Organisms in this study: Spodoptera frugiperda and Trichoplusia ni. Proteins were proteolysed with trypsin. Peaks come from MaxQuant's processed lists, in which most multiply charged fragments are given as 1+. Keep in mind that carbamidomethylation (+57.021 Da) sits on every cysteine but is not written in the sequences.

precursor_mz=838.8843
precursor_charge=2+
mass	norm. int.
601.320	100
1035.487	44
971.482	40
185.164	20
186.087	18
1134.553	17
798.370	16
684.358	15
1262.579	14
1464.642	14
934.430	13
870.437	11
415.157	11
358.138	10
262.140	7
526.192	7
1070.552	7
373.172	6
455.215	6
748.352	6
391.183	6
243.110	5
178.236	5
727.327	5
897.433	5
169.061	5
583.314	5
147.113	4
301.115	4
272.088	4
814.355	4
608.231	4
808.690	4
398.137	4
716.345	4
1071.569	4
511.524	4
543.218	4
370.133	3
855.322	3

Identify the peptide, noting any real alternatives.
GQDNQVTWM[Oxidation]PLEDK [firm, 99%]

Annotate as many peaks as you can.
y1 +K 147.11, y2 +D 262.14, y3 +E 391.18, y5 +PL 601.32, y6 +M[Oxidation] 748.35, y7 +W 934.43, y8 +T 1035.49, y9 +V 1134.55, b2 +GQ 186.09, b3 +D 301.12, b4 +N 415.16, b5 +Q 543.22, y3-H2O 373.17, y5-H2O 583.31, y6-CH4SO 684.36, y7-CH4SO 870.44, y8-CH4SO 971.48, y9-CH4SO 1070.55, b2-NH3 169.06, b5-NH3 526.19, NQ internal 243.11, QDN internal 358.14, PLED internal 455.22

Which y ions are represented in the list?
y1, y2, y3, y5, y6, y7, y8 and y9.